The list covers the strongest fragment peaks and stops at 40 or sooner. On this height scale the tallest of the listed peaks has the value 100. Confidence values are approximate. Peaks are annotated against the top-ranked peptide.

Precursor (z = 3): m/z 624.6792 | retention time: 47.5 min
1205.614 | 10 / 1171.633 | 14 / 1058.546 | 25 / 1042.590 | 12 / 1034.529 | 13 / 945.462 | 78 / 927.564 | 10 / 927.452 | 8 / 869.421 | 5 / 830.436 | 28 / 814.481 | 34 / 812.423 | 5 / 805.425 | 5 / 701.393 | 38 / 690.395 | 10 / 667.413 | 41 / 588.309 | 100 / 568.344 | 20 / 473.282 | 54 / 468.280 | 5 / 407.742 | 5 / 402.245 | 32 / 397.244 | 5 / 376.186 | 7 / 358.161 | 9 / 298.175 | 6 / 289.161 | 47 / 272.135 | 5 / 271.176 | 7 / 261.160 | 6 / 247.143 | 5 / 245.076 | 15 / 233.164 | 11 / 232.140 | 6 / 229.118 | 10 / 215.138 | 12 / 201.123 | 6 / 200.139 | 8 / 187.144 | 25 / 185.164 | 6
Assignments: 232.14 -> y2 +GR, 289.16 -> y3 +G, 402.25 -> y4 +I, 473.28 -> y5 +A, 588.31 -> y6 +D, 701.39 -> y7 +L, 830.44 -> y8 +E, 945.46 -> y9 +D, 1058.55 -> y10 +I, 1205.61 -> y11 +F, 200.14 -> b2 +AK, 271.18 -> b3 +A, 568.34 -> b6 +PSI, 667.41 -> b7 +V, 814.48 -> b8 +F, 407.74 -> b8++, 927.56 -> b9 +I, 1042.59 -> b10 +D, 1171.63 -> b11 +E, 272.14 -> y3-NH3, 812.42 -> y8-H2O, 927.45 -> y9-H2O, 201.12 -> internal-SI, 229.12 -> internal-ID, 233.16 -> internal-FI-CO, 245.08 -> internal-DE, 247.14 -> internal-VF, 261.16 -> internal-FI, 298.18 -> internal-PSI, 358.16 -> internal-IDE, 376.19 -> internal-FID, 397.24 -> internal-PSIV
Hits: {"AKAPSIVFIDELDAIGGR": "99%"}
Modified residues: none
Precursor error: +0.3 ppm
Bond coverage: 13 of 17
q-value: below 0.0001
From protein: AAA+ ATPase domain-containing protein (CTHT_0001590, G0RZ38)
Protein positions: 448-465

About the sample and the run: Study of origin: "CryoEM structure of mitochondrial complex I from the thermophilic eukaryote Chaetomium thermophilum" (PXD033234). The sample was taken from Thermochaetoides thermophila. Sample conditions: material: purified mitochondrial complex I. Proteins were proteolysed with trypsin. Run on Orbitrap Fusion Lumos, fragmented with HCD.